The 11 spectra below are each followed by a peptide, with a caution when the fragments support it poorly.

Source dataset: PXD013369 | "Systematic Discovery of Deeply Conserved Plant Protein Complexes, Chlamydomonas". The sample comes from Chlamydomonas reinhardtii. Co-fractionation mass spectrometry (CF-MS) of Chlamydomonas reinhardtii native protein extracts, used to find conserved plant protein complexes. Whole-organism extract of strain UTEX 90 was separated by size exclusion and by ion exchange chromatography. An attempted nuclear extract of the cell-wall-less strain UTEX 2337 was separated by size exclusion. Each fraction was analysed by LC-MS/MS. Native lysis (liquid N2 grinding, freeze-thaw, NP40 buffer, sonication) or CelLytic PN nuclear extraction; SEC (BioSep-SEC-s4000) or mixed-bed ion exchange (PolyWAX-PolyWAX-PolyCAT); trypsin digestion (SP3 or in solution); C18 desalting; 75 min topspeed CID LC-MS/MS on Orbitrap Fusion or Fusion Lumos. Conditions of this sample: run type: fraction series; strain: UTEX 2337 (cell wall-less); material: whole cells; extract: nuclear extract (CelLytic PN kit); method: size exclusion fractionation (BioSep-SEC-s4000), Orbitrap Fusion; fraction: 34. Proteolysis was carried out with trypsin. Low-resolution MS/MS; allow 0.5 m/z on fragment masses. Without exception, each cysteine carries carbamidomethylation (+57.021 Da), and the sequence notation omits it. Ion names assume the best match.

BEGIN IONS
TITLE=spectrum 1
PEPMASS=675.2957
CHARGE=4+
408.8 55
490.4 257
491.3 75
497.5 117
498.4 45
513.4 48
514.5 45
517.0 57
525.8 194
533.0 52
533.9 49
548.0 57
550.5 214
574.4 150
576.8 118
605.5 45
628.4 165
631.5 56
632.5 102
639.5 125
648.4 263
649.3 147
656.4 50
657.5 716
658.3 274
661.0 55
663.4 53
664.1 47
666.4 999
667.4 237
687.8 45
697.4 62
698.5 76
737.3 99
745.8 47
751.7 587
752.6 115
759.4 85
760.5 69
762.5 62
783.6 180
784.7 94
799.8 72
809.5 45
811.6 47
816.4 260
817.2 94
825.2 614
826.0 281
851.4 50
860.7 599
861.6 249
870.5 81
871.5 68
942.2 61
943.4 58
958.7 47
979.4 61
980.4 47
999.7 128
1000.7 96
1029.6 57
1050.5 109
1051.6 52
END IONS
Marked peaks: 751.7 y12++; 825.2 y13++ +F; 550.5 y13+++; 860.7 y14++ +A; 574.4 y14+++; 942.2 y15++ +Y; 999.7 y16++ +D; 737.3 y18+++ +PN; 490.4 b4+; 816.4 b7+ +PND; 979.4 b8+ +Y; 1050.5 b9+ +A; 628.4 y5-H2O+ or y15+++; 817.2 b7+ 13C; 980.4 b8+ 13C; 1051.6 b9+ 13C
Proposed peptides:
1. ICTDPNDYAFYDEIHPTTNFHK	0.95
Formula: C121H168N30O39S

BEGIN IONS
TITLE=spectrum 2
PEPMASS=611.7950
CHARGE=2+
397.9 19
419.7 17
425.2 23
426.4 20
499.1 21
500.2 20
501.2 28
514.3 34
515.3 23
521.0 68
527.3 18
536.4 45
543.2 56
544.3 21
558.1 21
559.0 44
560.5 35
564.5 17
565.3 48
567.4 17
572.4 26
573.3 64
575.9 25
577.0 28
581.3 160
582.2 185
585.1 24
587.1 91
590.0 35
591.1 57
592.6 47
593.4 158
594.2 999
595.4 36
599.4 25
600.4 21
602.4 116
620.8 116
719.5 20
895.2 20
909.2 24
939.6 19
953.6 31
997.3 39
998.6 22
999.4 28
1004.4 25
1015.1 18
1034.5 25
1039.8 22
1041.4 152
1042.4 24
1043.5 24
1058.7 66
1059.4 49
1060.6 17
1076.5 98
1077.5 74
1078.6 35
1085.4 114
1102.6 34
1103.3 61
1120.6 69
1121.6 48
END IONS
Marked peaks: nothing assigned
Proposed peptides: no peptide assigned

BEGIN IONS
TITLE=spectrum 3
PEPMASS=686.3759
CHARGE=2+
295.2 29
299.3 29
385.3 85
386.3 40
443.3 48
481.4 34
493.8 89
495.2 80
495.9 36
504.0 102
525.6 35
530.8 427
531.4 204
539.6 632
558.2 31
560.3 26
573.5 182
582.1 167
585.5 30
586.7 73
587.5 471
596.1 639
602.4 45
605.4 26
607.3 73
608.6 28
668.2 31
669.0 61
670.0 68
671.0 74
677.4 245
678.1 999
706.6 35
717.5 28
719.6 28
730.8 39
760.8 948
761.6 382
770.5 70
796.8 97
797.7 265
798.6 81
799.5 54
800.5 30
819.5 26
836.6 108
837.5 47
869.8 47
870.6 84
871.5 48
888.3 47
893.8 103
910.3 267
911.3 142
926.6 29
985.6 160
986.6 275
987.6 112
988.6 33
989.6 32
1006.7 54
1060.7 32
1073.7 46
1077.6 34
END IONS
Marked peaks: 295.2 y2+ +IY; 770.5 y7+; 926.6 y8+ +R; 1073.7 y9+ +F; 299.3 b3+ +QGI; 602.4 b5+ +FR; 836.6 b7+ +PH; 1006.7 b9+ +GL; 504.0 b9++; 1077.6 b10+ +A; 539.6 b10++; 596.1 b11++ +I; 585.5 b5-NH3+; 819.5 b7-NH3+; 1060.7 b10-NH3+; 677.4 p-H2O++; 837.5 b7+ 13C
Proposed peptides:
1. QGIFRPHGLAIY	0.95
Formula: C65H98N18O15

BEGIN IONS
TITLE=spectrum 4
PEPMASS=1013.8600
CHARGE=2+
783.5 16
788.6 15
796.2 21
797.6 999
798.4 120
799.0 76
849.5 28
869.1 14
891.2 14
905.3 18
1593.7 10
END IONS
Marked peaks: nothing assigned
Proposed peptides: unassigned

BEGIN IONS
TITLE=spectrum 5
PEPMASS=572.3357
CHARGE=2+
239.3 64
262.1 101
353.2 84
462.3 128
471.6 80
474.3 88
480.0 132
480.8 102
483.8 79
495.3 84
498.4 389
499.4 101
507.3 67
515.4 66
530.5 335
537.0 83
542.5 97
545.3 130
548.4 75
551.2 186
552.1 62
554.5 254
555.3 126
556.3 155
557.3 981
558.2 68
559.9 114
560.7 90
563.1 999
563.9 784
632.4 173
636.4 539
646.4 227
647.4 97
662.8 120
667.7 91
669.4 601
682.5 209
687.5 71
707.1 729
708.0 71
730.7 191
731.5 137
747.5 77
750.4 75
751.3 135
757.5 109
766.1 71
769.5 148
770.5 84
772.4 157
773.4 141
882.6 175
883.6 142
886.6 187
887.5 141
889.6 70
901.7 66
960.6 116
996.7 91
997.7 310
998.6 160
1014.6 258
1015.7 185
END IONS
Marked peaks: 262.1 y2+ +DK; 462.3 y4+ +SI; 646.4 y6+ +AI; 498.4 b4+; 682.5 b6+ +AI; 769.5 b7+ +S; 882.6 b8+ +I; 997.7 b9+ +D; 563.1 p-H2O++; 499.4 b4+ 13C; 647.4 y6+ 13C; 770.5 b7+ 13C; 998.6 b9+ 13C
Proposed peptides:
1. RILDAISIDK	0.65

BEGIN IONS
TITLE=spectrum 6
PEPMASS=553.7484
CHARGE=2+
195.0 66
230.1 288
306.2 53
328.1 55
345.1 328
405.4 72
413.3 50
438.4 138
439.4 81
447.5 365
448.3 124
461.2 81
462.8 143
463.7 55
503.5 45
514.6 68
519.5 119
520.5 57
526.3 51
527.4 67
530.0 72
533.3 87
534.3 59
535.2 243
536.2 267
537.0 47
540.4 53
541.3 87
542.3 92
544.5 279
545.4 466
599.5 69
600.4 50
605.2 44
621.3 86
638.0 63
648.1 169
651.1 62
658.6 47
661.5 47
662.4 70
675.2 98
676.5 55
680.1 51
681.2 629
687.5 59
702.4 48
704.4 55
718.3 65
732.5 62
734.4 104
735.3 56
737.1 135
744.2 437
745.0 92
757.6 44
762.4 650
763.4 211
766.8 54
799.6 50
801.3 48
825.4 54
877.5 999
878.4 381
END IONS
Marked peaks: 306.2 y2+ +MR; 405.4 y3+ +V; 762.4 y6+ +PME; 877.5 y7+ +D; 230.1 b2+ +TQ; 345.1 b3+ +D; 702.4 b6+ +PME; 801.3 b7+ +V; 328.1 b3-NH3+; 763.4 y6+ 13C; 878.4 y7+ 13C
Proposed peptides:
1. TQDPMEVMR	0.75

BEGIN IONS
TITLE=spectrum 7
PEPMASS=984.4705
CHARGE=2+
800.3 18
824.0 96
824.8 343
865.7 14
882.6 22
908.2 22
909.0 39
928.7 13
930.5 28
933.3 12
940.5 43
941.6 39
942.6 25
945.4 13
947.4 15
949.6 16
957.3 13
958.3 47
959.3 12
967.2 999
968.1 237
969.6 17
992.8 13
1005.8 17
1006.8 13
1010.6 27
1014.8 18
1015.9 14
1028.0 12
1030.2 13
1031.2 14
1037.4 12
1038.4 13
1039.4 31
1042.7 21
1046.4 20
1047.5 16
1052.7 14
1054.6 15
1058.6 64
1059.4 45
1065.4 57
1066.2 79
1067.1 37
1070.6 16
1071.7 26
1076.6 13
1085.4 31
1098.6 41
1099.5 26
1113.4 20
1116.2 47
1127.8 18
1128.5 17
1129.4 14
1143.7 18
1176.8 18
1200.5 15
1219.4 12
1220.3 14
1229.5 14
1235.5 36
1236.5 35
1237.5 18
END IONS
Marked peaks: nothing assigned
Proposed peptides: not identified

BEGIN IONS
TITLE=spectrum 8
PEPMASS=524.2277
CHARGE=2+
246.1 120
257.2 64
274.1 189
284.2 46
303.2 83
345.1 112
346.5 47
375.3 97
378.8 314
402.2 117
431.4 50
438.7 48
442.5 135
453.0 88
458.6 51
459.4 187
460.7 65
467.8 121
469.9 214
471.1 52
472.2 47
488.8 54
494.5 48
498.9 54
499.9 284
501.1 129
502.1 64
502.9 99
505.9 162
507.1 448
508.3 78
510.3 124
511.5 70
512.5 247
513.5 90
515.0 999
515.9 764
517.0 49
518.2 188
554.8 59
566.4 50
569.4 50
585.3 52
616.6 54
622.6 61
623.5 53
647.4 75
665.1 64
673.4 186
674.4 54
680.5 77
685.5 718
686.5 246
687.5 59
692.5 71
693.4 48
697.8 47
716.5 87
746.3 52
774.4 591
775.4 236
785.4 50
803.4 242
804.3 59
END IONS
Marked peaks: 453.0 y3+ +YDR; 510.3 y4+ +G; 673.4 y5+ +Y; 774.4 y6+ +T; 467.8 y7++ +C; 274.1 b2+ +LC; 375.3 b3+ +T; 246.1 a2+; 515.0 p-H2O++; 674.4 y5+ 13C; 775.4 y6+ 13C
Proposed peptides:
1. LCTYGYDR	0.80

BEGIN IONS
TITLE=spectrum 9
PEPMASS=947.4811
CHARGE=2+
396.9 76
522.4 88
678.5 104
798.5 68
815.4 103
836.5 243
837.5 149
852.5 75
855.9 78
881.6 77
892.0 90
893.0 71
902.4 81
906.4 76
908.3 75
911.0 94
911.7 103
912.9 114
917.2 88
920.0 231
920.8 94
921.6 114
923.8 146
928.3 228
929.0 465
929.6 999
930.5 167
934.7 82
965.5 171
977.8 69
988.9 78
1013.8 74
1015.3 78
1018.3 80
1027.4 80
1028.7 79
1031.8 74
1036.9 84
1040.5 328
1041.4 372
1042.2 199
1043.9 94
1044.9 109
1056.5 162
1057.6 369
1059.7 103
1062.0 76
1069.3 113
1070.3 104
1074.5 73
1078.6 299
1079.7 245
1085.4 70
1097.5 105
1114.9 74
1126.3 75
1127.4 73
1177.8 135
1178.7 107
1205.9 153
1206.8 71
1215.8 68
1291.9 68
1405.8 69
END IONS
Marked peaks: nothing assigned
Proposed peptides: none found

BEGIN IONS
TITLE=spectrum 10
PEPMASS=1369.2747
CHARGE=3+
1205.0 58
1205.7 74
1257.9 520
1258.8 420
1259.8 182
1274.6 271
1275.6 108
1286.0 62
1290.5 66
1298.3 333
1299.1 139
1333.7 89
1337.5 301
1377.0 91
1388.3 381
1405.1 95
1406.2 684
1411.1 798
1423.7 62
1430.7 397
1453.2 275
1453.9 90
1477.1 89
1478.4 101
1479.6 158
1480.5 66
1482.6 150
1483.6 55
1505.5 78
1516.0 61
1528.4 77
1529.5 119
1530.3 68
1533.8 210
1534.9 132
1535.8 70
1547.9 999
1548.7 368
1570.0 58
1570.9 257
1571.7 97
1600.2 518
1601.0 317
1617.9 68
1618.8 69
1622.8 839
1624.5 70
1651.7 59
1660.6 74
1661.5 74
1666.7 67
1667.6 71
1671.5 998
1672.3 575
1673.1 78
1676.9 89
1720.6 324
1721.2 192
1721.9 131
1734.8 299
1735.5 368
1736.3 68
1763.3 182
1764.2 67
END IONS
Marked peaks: nothing assigned
Proposed peptides: unidentified

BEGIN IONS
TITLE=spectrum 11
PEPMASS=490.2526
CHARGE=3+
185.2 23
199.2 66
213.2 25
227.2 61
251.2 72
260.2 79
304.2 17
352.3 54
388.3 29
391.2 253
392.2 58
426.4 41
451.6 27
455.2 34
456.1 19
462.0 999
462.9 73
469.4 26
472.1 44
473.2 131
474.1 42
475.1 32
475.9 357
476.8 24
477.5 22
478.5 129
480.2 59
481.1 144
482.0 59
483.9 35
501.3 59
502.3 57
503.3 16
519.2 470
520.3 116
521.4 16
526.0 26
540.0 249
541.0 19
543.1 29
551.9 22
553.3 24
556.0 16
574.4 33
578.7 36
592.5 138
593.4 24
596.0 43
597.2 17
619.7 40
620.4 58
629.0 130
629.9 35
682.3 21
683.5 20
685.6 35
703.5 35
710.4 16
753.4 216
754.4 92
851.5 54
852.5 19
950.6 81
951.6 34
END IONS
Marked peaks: nothing assigned
Proposed peptides: no confident match